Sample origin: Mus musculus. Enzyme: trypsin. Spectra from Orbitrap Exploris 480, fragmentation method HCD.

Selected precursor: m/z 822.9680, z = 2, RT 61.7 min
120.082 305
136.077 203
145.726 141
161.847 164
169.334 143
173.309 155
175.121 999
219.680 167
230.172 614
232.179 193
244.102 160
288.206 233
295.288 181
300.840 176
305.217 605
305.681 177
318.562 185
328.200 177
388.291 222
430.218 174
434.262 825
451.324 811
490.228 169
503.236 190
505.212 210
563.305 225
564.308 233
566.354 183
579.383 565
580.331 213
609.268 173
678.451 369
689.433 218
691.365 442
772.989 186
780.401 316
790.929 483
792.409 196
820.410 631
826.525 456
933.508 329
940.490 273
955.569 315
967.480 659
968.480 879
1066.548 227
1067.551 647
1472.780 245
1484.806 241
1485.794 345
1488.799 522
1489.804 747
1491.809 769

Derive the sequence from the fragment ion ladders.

The 2+ precursor at m/z 822.9680 corresponds to a neutral mass of 1643.921 Da.

y-ion ladder, read starting at the C-terminus, from H2O plus a proton (19.018):
y1 451.324: +432.306 = K(+304.21)
y2 579.383: +128.059 = Q
y3 678.451: +99.068 = V
Subtract the last y ion from the whole peptide (MH+): 966.48 = a gap of unknown composition

Start at 1.007 (a proton) and follow the b series from the N-terminus:
b1 434.262: +433.255 = E with the terminal +304.21
b2 563.305: +129.043 = E
b3 691.365: +128.060 = Q
b4 820.410: +129.045 = E
b5 967.480: +147.070 = F
b6 1066.548: +99.068 = V
The gap from the last b ion to the whole peptide (MH+, less water) is 560.37, which corresponds to a gap that could be K(+304.21) + Q

Matched peptide: [TMTpro]-EEQEFVQK[TMTpro]. Calculated mass: 1643.902 Da.

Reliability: 0.99
Peak annotations:
434.26	b1
451.32	y1
967.48	b5
820.41	b4
305.22	tag ion
579.38	y2
691.37	b3
678.45	y3
120.08	immonium F
1066.55	b6
563.31	b2
792.41	a4